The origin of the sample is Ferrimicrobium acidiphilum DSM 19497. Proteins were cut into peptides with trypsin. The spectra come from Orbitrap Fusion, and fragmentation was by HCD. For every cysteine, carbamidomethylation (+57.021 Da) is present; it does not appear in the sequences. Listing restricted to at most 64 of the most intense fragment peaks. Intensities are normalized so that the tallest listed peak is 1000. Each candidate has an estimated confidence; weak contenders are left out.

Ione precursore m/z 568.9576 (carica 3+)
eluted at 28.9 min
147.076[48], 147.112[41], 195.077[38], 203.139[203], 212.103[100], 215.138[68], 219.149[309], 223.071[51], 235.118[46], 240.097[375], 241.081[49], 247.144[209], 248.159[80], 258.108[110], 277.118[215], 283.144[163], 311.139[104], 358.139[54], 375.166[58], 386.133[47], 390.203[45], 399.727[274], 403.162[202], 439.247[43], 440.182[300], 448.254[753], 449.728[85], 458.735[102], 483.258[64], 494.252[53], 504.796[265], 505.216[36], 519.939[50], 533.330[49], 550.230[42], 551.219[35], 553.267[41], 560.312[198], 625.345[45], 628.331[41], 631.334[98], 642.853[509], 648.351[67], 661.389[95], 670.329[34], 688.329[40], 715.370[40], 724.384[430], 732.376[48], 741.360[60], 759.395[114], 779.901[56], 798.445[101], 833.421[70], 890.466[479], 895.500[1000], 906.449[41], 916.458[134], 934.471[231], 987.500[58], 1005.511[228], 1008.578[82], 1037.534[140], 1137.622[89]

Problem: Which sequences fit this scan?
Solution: EQYFEIPHQTAITK [99%]

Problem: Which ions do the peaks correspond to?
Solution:
147.11	y1+
215.14	internal IT
235.12	internal PH
240.10	b2-H2O+
241.08	b2-NH3+
248.16	y2+
258.11	b2+
277.12	internal FE
283.14	internal YF-CO
311.14	internal YF
390.20	internal FEI
399.73	y7++
403.16	b3-H2O+
439.25	y8-H2O++
440.18	internal YFE
448.25	y8++
483.26	y12+++
504.80	y9++
533.33	y5+
550.23	b4-H2O+
551.22	b4-NH3+
553.27	internal YFEI
560.31	y10-H2O++
642.85	y11++
648.35	internal PHQTAI
661.39	y6+
715.37	y12-H2O++
724.38	y12++
779.90	y13-NH3++
798.45	y7+
895.50	y8+
1008.58	y9+
1137.62	y10+